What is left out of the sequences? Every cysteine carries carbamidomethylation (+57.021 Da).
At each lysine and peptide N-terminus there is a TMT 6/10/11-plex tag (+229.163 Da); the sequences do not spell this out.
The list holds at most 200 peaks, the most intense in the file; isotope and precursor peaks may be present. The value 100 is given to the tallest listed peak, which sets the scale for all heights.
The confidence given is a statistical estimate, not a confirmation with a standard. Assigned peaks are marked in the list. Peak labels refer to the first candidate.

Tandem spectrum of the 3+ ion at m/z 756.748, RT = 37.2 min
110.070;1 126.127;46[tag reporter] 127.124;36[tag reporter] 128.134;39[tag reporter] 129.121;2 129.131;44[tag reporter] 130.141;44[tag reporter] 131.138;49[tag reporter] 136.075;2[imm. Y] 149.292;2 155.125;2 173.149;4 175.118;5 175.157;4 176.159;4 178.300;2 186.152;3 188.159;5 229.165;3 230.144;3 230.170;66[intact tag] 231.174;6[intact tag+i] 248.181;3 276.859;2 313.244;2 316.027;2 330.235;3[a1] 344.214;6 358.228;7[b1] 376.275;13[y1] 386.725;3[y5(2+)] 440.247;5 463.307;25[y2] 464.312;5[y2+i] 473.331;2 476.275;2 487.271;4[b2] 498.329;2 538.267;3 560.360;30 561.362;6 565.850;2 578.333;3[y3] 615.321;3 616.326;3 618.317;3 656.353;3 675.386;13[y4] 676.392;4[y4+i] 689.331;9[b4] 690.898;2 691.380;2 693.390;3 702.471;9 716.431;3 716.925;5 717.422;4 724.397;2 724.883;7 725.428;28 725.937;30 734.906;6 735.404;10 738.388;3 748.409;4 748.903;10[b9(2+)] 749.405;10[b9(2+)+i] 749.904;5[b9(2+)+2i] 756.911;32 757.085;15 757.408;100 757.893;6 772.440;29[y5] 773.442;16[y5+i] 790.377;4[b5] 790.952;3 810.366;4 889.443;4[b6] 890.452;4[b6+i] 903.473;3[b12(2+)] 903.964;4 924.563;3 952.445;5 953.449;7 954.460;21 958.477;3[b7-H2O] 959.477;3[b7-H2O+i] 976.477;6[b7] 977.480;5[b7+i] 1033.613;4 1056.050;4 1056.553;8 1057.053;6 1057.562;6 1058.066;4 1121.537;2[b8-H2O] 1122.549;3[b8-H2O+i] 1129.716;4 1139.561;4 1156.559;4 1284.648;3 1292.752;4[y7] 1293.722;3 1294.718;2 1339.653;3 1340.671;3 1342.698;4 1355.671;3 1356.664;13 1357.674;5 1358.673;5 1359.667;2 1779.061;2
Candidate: QESDTVSYKPPDSK
Assignment confidence: 99%
Chemical formula: C91[13C]12H165N20[15N]3O33; Monoisotopic mass: 2267.2254 Da; Matched intensity: 50%; Observed mass: 2267.222 Da

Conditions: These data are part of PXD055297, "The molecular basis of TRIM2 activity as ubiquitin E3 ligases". Species in the dataset: Homo sapiens and Mus musculus. Experimental condition: method: TMT isobaric labelling, high pH reversed-phase fractionation, nanoLC-MS/MS DDA; fraction: fraction 10. Protease: trypsin. Note that fragmentation was by HCD.